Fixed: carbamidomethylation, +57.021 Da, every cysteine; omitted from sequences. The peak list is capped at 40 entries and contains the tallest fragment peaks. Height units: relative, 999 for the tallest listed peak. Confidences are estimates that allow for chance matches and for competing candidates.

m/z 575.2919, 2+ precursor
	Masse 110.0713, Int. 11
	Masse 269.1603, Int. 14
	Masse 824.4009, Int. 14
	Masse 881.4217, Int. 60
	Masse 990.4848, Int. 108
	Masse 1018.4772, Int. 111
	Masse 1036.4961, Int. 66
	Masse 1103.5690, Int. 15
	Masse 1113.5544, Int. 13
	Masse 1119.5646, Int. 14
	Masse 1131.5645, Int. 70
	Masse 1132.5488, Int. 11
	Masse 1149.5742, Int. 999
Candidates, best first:
1. SPRGPGQGSGHL | very likely
Modified residues: none
Elemental formula: C47H76N18O16
Bonds covered: 3 of 11
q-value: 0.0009
Protein match: Arf-GAP with coiled-coil, ANK repeat and PH domain-containing protein 1 (ACAP1, Q15027)
Position in protein: 371-382
Organism: Homo sapiens
Order not fixed by the main ion series: S1-S9
Annotation:
m/z 269.1603: y(2)
m/z 824.4009: b(9)
m/z 881.4217: b(10)
m/z 1018.4772: b(11)
m/z 990.4848: a(11)
m/z 1149.5742: parent
m/z 110.0713: H immonium

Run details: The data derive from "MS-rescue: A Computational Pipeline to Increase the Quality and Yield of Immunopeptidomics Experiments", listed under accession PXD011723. The sample originates from Homo sapiens. Immunopeptidomics of the Jurkat T-cell leukemia line, in which HLA class I peptides were isolated after cell lysis with different detergents at concentrations above or below their critical micelle concentration. The data serve to test a computational pipeline that refines peptide-spectrum assignment using the HLA allele binding specificities of the cell line. The sample: strain: Jurkat; material: cells; health: T-cell acute lymphoblastic leukemia; treatment: lysis with Triton X-100; dose: 0.113% (w/v); detergent concentration: high relative to critical micelle concentration; extract: HLA class I immunoprecipitation (W6/32); fraction: pooled even fractions. The peptides went into the measurement without being digested by a protease. Spectrometer: Orbitrap Fusion Lumos.